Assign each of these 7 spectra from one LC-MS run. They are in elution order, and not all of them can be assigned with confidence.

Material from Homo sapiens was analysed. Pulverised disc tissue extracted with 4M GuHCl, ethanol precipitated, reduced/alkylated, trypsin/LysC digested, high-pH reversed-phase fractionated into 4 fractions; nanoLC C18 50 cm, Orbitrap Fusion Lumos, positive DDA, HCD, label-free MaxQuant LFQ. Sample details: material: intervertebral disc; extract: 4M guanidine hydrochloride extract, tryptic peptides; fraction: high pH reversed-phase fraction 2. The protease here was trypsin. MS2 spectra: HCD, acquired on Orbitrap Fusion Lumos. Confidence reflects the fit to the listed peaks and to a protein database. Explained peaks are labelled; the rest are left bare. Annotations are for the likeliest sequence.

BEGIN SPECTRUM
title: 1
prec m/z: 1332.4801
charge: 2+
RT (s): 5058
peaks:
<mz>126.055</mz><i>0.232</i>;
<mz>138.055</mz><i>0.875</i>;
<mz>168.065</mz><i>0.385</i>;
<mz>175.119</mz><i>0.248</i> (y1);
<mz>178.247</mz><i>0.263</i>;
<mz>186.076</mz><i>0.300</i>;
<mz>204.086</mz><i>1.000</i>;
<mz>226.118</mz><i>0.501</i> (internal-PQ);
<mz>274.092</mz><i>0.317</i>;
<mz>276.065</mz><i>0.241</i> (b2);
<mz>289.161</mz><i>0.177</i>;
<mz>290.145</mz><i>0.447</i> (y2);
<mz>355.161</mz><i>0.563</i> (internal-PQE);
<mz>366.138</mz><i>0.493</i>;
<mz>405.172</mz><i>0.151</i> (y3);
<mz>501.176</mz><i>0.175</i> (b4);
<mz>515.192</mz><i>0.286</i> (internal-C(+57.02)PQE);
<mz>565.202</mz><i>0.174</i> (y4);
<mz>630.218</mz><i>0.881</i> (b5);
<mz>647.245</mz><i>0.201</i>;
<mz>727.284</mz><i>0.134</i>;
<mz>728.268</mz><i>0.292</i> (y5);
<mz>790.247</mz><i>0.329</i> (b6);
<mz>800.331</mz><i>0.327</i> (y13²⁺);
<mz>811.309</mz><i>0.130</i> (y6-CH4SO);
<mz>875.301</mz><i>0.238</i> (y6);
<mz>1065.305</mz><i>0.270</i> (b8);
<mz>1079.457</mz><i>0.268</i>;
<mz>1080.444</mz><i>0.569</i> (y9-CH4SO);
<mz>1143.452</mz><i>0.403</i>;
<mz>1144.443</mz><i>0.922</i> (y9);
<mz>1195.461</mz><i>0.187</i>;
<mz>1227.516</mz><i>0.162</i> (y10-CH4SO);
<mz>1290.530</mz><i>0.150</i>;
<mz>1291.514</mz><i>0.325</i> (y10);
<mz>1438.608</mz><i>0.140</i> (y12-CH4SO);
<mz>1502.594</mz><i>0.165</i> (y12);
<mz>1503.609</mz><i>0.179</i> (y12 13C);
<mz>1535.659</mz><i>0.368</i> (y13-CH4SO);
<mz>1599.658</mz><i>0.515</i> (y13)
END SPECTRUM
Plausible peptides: {"DC(+57.02)PQEC(+57.02)DC(+57.02)PPNFPTAM(+15.99)YC(+57.02)DN(+0.98)R": "98%"}
Explained intensity: 62%
Bond coverage: 14 of 20

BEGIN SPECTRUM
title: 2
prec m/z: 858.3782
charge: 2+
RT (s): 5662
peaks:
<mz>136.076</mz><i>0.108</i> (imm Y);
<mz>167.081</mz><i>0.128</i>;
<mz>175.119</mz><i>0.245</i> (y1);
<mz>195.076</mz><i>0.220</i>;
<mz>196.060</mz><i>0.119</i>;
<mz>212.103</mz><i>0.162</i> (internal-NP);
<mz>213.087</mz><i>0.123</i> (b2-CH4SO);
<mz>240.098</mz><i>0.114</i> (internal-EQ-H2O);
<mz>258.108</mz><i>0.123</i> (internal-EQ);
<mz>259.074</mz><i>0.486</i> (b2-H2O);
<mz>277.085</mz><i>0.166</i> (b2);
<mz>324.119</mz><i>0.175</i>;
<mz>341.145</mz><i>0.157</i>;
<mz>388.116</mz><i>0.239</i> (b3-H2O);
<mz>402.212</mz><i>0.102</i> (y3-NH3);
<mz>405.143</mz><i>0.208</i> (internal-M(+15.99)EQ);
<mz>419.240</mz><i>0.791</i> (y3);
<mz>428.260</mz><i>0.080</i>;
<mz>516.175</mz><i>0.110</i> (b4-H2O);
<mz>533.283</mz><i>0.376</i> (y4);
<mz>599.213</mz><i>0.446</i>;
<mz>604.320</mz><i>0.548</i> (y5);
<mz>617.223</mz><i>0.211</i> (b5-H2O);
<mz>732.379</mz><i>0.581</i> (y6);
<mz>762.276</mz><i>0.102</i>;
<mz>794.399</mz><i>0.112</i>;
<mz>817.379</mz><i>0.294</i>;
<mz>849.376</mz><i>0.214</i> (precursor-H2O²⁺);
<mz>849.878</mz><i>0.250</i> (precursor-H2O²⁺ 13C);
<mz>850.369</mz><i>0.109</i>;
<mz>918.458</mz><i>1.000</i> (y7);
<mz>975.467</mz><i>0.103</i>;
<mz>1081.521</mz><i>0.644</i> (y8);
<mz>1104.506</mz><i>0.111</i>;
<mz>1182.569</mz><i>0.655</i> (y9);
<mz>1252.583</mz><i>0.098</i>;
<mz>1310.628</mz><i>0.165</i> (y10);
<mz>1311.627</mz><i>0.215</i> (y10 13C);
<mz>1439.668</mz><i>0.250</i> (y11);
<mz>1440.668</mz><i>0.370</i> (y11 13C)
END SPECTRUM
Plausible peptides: {"Q(+0.98)M(+15.99)EQTYWQANPFR": "95%"}
Explained intensity: 79%
Bond coverage: 10 of 12

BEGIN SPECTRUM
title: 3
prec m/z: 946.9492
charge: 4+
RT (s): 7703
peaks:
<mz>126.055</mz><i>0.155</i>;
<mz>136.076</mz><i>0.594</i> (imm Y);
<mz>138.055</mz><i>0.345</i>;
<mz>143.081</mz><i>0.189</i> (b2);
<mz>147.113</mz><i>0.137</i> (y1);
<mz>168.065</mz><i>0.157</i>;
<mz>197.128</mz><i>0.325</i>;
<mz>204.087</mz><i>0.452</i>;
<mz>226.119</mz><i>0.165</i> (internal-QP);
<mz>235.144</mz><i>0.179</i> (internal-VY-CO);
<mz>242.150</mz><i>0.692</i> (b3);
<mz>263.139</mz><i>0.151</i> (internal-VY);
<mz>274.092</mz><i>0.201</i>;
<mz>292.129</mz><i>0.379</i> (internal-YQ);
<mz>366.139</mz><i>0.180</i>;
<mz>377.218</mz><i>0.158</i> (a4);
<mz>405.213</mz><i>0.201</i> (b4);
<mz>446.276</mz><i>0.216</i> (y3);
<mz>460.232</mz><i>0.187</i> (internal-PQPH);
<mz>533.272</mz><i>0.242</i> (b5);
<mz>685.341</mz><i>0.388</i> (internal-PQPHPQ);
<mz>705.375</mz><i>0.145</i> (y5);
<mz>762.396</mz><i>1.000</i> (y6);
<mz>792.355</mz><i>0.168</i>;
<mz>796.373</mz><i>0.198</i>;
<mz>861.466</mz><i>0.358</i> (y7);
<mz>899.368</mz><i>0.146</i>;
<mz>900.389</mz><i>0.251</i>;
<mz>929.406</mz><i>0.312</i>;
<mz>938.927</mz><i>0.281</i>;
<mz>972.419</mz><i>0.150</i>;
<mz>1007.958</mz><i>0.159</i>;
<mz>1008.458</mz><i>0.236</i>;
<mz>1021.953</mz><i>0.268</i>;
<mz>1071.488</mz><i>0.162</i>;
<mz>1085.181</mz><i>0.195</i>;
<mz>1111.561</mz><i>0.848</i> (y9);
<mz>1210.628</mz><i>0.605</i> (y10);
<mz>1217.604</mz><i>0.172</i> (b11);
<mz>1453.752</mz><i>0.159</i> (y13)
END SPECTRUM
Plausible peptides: {"AAVYQPQPHPQPPPYGHC(+47.98)VTDSGVVYSVGMQWLK": "35%"}

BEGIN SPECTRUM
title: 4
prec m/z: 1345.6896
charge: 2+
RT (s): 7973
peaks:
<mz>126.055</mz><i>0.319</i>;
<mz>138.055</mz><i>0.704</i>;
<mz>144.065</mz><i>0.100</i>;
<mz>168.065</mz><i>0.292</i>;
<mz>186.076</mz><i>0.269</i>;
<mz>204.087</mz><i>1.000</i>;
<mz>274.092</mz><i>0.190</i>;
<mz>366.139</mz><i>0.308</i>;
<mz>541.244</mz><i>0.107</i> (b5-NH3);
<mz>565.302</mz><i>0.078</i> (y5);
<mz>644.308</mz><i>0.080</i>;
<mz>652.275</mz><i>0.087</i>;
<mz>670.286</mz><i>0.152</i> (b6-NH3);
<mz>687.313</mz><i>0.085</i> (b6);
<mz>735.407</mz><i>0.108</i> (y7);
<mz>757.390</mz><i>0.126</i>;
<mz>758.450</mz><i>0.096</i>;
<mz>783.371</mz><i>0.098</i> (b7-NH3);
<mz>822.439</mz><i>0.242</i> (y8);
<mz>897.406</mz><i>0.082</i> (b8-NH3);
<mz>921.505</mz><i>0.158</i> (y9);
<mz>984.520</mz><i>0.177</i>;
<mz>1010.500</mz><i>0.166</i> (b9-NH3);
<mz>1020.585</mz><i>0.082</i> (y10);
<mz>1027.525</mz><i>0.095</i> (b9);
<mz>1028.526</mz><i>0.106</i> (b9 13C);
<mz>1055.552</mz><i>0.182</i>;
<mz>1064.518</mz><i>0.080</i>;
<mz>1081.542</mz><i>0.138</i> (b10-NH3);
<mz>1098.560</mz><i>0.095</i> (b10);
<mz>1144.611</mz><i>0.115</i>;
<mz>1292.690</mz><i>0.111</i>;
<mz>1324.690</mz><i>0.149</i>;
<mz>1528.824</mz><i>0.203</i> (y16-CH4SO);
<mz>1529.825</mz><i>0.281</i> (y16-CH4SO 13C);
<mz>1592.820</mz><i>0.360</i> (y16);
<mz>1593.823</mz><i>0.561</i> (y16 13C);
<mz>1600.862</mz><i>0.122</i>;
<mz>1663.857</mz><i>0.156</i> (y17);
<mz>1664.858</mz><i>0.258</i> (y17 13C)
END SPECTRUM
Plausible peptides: {"TGPMK(+43.01)EINLAPDSSSVVVSGLM(+15.99)VATK": "35%"}

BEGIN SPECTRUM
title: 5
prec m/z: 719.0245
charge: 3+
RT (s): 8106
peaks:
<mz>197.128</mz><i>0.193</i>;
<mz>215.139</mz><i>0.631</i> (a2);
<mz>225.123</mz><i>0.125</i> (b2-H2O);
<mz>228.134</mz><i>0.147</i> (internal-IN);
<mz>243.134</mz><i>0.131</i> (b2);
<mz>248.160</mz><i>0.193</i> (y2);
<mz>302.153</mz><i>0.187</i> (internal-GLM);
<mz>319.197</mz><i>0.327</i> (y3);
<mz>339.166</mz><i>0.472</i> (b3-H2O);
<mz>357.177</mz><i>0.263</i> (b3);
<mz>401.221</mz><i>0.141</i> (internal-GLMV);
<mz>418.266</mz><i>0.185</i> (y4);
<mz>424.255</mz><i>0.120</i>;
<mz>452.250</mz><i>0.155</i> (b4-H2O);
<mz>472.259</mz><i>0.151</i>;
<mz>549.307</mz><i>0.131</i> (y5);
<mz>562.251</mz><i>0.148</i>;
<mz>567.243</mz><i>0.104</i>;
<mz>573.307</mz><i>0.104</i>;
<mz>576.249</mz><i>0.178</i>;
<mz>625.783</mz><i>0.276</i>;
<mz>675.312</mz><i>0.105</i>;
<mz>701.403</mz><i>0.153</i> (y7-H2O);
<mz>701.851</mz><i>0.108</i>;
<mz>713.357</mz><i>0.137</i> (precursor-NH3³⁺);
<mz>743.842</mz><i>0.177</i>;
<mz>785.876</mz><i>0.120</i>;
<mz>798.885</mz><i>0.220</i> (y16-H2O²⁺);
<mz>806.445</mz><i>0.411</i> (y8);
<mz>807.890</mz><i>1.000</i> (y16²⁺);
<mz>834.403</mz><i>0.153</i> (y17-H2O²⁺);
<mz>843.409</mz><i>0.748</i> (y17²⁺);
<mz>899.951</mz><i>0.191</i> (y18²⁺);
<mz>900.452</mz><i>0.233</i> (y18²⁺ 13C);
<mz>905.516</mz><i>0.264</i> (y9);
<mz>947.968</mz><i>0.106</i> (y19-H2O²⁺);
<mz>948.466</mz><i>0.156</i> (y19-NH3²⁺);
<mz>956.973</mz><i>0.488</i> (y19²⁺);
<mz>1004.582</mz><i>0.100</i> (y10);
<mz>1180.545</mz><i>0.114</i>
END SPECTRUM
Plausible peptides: {"EINLAPDSSSVVVSGLMVATK with a calcium ion in place of two protons (+37.947 Da) (unlocalised)": "90%"}

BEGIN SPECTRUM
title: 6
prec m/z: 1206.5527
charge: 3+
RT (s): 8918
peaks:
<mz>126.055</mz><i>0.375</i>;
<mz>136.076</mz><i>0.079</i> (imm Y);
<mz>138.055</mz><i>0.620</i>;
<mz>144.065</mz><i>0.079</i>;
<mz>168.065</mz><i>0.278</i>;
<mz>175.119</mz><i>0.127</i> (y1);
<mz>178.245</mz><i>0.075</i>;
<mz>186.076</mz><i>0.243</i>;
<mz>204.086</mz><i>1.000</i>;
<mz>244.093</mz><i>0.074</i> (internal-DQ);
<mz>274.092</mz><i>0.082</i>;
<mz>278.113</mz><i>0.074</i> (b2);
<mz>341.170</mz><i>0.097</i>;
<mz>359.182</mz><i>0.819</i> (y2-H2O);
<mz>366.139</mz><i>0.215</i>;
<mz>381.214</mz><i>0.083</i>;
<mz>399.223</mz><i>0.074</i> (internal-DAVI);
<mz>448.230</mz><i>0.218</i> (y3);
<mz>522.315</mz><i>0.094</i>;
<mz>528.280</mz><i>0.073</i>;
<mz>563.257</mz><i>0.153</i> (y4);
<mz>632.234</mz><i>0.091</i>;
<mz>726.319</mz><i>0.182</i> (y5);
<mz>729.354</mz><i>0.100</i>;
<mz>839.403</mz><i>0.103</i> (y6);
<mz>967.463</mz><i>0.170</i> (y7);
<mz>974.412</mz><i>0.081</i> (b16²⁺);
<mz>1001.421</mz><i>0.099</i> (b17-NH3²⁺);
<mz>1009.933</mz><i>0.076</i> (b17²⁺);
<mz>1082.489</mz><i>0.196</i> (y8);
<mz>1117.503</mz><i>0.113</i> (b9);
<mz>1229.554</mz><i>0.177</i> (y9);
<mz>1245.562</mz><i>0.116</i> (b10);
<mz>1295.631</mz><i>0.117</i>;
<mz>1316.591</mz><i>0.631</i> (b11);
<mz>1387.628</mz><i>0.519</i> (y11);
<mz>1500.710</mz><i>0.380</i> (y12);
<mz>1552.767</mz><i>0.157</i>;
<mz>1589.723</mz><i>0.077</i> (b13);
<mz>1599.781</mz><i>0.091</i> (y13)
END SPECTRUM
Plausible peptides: {"YNLNFHEAQQAC(+57.02)LDQDAVIASFDQLYDAW(+15.99)R": "75%"}

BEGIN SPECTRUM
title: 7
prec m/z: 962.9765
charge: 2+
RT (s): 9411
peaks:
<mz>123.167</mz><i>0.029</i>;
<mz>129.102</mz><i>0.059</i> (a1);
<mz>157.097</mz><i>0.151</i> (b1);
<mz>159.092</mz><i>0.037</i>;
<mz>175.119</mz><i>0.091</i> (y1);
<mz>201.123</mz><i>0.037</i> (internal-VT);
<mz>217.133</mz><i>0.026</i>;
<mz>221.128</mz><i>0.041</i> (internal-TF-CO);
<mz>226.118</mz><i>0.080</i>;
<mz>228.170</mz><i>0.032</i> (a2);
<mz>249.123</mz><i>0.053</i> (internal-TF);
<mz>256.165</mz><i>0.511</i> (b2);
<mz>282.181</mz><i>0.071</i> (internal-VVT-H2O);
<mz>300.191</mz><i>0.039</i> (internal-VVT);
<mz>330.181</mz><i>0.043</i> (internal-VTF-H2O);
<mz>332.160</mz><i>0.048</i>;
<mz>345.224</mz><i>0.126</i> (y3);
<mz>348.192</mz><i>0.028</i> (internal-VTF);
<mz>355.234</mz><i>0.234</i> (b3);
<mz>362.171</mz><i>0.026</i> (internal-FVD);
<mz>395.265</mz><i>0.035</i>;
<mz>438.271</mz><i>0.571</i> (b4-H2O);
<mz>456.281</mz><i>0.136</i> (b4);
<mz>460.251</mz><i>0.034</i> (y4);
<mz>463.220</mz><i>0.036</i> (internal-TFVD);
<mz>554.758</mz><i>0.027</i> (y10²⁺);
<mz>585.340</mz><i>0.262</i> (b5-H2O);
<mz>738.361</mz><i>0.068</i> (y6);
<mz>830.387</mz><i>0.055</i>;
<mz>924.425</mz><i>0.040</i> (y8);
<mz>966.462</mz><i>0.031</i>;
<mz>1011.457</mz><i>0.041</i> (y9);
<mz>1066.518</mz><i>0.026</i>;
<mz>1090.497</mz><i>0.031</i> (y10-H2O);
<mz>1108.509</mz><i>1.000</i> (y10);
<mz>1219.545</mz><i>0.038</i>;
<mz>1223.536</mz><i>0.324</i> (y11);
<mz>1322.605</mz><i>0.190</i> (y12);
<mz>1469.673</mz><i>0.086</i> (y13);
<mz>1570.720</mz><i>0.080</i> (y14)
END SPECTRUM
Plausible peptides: {"(+43.01)-LVVTFVDPSGEFMDAVR": "90%"}
Explained intensity: 92%
Bond coverage: 13 of 16